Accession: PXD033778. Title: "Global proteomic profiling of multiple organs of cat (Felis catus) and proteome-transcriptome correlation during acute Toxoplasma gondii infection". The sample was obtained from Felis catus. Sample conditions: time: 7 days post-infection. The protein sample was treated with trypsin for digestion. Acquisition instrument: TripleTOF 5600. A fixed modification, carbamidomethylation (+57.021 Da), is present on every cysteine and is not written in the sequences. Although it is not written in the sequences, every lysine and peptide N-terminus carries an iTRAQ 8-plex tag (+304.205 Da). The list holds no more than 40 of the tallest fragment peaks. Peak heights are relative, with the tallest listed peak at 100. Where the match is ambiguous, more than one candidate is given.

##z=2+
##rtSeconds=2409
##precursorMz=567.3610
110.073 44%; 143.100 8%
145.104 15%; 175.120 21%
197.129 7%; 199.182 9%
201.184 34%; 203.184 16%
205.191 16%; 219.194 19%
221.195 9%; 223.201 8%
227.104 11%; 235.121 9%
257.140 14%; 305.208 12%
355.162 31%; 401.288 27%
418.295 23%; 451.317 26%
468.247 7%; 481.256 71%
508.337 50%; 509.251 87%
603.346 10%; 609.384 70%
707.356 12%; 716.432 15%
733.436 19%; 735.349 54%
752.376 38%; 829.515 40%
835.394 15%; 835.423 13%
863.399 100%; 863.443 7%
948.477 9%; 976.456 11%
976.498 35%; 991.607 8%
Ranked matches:
* LISDIIR - fair
* IISDLIR - speculative
* LLSDLLR - speculative
Mass alone cannot separate the I and L versions.
Fragment matches (first sequence): 175.120 (y1), 401.288 (y3), 603.346 (y5), 716.432 (y6), 418.295 (b1), 733.436 (b4)